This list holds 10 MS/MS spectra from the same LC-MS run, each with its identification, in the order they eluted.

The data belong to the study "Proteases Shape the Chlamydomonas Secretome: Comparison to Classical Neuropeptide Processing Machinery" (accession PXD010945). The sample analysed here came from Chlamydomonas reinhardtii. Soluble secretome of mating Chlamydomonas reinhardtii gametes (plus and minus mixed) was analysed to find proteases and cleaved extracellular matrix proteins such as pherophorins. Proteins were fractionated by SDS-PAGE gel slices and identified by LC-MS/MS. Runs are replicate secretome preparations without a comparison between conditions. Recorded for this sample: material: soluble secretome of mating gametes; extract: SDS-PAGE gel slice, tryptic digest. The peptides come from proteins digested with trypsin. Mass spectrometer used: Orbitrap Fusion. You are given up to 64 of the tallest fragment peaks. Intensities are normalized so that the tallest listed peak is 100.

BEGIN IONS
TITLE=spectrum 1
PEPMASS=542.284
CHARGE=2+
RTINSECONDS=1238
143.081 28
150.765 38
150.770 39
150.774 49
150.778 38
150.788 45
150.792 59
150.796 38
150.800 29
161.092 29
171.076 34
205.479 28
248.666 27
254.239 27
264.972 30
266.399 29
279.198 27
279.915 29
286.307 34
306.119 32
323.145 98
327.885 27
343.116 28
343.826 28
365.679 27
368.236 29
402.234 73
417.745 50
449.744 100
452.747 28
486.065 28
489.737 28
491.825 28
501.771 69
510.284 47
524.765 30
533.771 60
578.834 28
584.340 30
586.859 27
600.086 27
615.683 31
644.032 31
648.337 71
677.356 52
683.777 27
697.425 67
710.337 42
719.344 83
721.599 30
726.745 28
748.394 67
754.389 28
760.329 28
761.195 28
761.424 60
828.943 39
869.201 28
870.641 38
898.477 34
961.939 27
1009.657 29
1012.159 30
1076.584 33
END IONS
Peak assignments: 449.744: y8^2+, 323.145: b3, 402.234: y4, 648.337: y6, 697.425: y7-CH4SO, 533.771: p-NH3^2+, 761.424: y7, 417.745: y8-CH4SO^2+, 510.284: p-CH4SO^2+, 898.477: y8, 306.119: b3-NH3, 584.340: y6-CH4SO
Top candidate: ANHIVM(+15.99)PGTK (high)
Modifications: oxidation on M6
Calculated mass: 1082.5543 Da
Matched intensity: 29%
From protein: RanBD1 domain-containing protein (CHLRE_09g394450v5, A0A2K3DD98)
Residues: 143-152
Protein's organism: Chlamydomonas reinhardtii

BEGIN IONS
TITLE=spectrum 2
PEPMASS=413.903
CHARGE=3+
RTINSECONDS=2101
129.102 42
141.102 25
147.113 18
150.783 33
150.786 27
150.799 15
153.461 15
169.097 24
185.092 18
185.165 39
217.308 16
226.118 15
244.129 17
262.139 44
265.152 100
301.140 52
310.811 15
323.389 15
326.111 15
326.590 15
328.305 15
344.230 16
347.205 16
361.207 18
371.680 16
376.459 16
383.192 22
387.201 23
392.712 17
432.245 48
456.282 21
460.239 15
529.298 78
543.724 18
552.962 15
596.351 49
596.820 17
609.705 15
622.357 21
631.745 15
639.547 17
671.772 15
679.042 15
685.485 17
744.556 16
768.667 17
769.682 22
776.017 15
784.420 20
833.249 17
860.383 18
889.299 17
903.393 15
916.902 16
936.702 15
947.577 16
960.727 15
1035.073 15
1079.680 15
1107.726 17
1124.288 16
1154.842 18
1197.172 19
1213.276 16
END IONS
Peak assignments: 265.152: y5^2+, 529.298: y5, 432.245: y4, 262.139: y2, 129.102: y1-H2O, 185.165: a2, 383.192: internal PAVD, 622.357: b6-H2O, 456.282: b4, 784.420: y8, 361.207: y3, 147.113: y1, 244.129: y2-H2O, 392.712: y8^2+
Top candidate: VIKDPSAPAVDK (very high)
Modifications: none
Calculated mass: 1238.6871 Da
Matched intensity: 35%
From protein: LsmAD domain-containing protein (CHLRE_01g063997v5, A0A2K3E8H7)
Residues: 98-109
Protein's organism: Chlamydomonas reinhardtii

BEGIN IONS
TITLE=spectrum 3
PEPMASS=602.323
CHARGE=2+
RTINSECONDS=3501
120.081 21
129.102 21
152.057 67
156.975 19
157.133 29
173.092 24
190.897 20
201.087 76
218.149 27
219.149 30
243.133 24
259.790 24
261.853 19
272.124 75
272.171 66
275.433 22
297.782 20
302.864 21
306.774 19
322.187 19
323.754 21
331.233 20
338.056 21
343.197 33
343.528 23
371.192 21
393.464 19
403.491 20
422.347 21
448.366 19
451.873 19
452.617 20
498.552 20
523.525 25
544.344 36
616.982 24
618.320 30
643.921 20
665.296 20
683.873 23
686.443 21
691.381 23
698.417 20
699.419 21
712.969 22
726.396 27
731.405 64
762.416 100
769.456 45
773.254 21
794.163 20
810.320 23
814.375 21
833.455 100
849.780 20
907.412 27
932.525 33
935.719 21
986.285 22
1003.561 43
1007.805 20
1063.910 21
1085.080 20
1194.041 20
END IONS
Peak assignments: 833.455: y9, 762.416: y8, 201.087: b2, 272.124: b3, 769.456: y9-CH4SO, 1003.561: y11, 544.344: y6, 343.197: a4, 932.525: y10, 218.149: y2, 173.092: a2, 691.381: y7, 371.192: b4, 129.102: y1-H2O, 331.233: y3, 698.417: y8-CH4SO
Top candidate: AEAVAAM(+15.99)AAALAK (very high)
Modifications: oxidation on M7
Calculated mass: 1202.6329 Da
Matched intensity: 37%
From protein: Uncharacterized protein (CHLRE_08g360050v5, A0A2K3DGE0)
Residues: 425-437
Protein's organism: Chlamydomonas reinhardtii

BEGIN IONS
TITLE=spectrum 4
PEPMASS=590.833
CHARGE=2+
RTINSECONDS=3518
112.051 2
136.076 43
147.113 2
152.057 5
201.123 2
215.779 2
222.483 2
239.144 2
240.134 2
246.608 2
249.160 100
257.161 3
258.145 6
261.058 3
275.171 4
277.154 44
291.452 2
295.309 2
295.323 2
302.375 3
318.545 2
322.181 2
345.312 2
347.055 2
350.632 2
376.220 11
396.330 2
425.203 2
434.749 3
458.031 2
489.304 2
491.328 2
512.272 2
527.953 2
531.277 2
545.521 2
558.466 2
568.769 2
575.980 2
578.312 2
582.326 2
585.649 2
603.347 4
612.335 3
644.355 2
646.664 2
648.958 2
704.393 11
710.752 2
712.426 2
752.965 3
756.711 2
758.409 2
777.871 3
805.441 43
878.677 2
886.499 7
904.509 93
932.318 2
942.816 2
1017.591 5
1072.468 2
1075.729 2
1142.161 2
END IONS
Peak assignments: 249.160: a2, 904.509: y8, 277.154: b2, 805.441: b7, 136.076: Imm-Y, 704.393: y6, 376.220: b3, 886.499: y8-H2O, 258.145: y2-NH3, 1017.591: y9, 275.171: y2, 603.347: y5, 257.161: y2-H2O, 201.123: internal VT, 489.304: y4, 578.312: b5, 147.113: y1, 582.326: p-NH3^2+
Top candidate: YIVTTNLTQK (very high)
Modifications: none
Calculated mass: 1179.6499 Da
Matched intensity: 78%
From protein: Dynein light chain 9 (CHLRE_10g428850v5, Q2VIY5)
Residues: 67-76
Protein's organism: Chlamydomonas reinhardtii

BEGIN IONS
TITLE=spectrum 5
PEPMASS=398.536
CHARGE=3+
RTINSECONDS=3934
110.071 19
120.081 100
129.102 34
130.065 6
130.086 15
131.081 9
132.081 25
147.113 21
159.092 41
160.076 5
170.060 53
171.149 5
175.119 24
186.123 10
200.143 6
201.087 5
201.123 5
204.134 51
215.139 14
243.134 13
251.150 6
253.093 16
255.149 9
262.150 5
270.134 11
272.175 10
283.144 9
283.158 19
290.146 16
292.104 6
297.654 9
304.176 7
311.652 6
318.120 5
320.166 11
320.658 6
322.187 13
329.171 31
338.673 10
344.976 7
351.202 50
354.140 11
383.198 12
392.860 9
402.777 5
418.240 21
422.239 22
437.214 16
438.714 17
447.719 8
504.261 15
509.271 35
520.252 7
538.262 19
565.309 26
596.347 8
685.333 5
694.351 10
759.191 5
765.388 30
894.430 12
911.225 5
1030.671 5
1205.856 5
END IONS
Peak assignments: 120.081: Imm-F, 159.092: Imm-W, 765.388: y6, 565.309: y4, 175.119: y1, 418.240: y3, 283.158: y4^2+, 438.714: y7-H2O^2+, 290.146: y2, 504.261: y8^2+, 383.198: y6^2+, 894.430: y7, 694.351: y5, 338.673: y5-H2O^2+, 272.175: a2, 392.860: p-NH3^3+, 447.719: y7^2+
Top candidate: WLEAEFKDR (very high)
Modifications: none
Calculated mass: 1192.5877 Da
Matched intensity: 37%
From protein: Starch synthase catalytic domain-containing protein (CHLRE_04g215150v5, A0A2K3DTR9)
Residues: 445-453
Protein's organism: Chlamydomonas reinhardtii

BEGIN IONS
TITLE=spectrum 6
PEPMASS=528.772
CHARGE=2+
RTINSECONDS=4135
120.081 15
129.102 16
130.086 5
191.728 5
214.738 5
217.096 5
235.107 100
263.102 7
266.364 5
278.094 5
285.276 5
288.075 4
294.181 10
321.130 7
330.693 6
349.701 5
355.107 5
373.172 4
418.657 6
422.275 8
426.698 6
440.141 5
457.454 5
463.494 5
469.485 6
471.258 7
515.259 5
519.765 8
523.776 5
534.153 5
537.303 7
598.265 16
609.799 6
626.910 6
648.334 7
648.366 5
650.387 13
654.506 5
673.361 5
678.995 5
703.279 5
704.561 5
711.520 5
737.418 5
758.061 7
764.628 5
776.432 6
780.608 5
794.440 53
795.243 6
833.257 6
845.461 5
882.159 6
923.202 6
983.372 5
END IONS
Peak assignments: 235.107: a2, 794.440: y7, 129.102: y1-H2O, 120.081: Imm-F, 650.387: y5, 294.181: y2, 422.275: y3, 519.765: p-H2O^2+, 537.303: y4, 263.102: b2, 471.258: y8^2+, 776.432: y7-H2O, 737.418: y6, 130.086: y1-NH3, 373.172: internal GSLD
Top candidate: DFGSLDKFK (very high)
Modifications: none
Calculated mass: 1055.5288 Da
Matched intensity: 54%

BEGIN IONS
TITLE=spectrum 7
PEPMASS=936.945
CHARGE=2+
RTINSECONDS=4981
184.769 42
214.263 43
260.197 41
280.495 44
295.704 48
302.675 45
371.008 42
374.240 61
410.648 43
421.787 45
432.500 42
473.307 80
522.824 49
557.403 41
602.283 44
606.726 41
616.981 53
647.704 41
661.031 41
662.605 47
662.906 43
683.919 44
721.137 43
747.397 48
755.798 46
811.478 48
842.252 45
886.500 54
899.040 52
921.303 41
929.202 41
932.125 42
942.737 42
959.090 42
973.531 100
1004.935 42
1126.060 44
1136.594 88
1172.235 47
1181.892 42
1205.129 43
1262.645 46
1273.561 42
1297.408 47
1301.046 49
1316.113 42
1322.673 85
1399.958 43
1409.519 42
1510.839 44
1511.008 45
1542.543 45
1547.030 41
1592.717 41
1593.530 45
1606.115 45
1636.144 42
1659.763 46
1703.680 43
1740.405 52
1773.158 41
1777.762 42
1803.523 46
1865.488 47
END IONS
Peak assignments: 973.531: y9, 1136.594: y10, 1322.673: y11, 473.307: y4, 374.240: y3, 886.500: y8, 260.197: y2
Top candidate: STNM(+15.99)TWYSGQEVVNLK (high)
Modifications: oxidation on M4
Calculated mass: 1871.8724 Da
Matched intensity: 17%

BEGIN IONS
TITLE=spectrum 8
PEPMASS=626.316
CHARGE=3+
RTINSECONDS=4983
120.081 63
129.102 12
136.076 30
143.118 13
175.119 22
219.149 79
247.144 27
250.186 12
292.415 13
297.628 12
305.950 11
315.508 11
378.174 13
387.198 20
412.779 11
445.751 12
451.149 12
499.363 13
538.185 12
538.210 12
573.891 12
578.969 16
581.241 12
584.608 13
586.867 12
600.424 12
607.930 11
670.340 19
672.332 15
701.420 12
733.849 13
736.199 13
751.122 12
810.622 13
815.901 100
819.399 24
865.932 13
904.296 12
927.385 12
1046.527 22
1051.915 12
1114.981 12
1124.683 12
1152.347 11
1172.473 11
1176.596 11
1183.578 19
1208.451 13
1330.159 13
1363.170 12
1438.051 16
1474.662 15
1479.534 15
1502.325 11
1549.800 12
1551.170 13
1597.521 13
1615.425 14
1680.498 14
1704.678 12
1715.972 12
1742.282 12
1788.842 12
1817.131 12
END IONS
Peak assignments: 815.901: y14^2+, 219.149: a2, 120.081: Imm-F, 136.076: Imm-Y, 247.144: b2, 819.399: y7, 1046.527: y9, 175.119: y1, 387.198: y3, 670.340: y12^2+, 1183.578: y10, 672.332: y6
Top candidate: FVYQGVHQVFEGVPDR (very high)
Modifications: none
Calculated mass: 1875.9268 Da
Matched intensity: 41%
From protein: CobW C-terminal domain-containing protein (CHLRE_16g692901v5, A0A2K3CSE2)
Residues: 459-474
Protein's organism: Chlamydomonas reinhardtii

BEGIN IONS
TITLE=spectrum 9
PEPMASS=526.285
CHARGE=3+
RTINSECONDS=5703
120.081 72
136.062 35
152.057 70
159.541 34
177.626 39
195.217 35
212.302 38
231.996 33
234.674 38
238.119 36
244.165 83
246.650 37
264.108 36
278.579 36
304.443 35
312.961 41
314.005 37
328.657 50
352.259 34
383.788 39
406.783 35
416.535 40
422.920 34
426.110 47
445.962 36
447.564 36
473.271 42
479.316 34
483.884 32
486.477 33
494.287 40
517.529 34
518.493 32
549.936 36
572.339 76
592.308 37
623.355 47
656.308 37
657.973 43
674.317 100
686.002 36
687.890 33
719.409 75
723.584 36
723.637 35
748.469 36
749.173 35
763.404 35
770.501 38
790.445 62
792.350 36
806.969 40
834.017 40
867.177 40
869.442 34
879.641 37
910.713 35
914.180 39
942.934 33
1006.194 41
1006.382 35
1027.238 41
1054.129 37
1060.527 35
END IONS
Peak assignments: 674.317: b7, 244.165: y2, 572.339: y6, 719.409: y7, 120.081: Imm-F, 790.445: y8, 473.271: y5, 656.308: b7-H2O
Top candidate: AM(+15.99)SLPTGLAFVAASPK (high)
Modifications: oxidation on M2
Calculated mass: 1575.8331 Da
Matched intensity: 21%
From protein: Aminotransferase class V domain-containing protein (CHLRE_01g005150v5, A8JFY9)
Residues: 245-260
Protein's organism: Chlamydomonas reinhardtii

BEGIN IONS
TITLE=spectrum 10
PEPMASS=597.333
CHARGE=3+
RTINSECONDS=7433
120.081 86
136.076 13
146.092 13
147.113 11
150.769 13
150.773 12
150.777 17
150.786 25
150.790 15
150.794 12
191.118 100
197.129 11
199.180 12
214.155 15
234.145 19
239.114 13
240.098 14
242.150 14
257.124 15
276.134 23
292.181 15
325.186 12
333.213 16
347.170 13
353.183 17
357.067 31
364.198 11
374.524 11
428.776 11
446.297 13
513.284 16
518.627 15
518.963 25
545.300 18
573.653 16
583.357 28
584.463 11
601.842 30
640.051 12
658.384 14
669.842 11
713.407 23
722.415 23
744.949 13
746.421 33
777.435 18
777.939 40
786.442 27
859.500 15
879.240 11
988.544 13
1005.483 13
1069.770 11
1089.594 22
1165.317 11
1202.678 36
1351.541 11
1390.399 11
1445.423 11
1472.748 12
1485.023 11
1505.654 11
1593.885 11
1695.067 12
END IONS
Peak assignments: 191.118: a2, 120.081: Imm-F, 1202.678: y10, 746.421: y6, 601.842: y10^2+, 583.357: y5, 786.442: y13^2+, 722.415: y12^2+, 713.407: y12-H2O^2+, 276.134: internal FQ, 1089.594: y9, 234.145: y2, 545.300: y9^2+, 777.435: y13-H2O^2+, 573.653: y14^3+, 333.213: y3, 513.284: internal YHIV, 859.500: y7, 214.155: internal QI-CO, 257.124: internal QQ, 292.181: y5^2+, 658.384: y11^2+, 242.150: internal QI, 446.297: y4, 136.076: Imm-Y, 347.170: b3, 988.544: y8, 147.113: y1
Top candidate: AFQQILTEIYHIVSK (very high)
Modifications: none
Calculated mass: 1788.9774 Da
Matched intensity: 57%
From protein: Ras-related protein YPTC6 (YPTC6, Q39572)
Residues: 165-179
Protein's organism: Chlamydomonas reinhardtii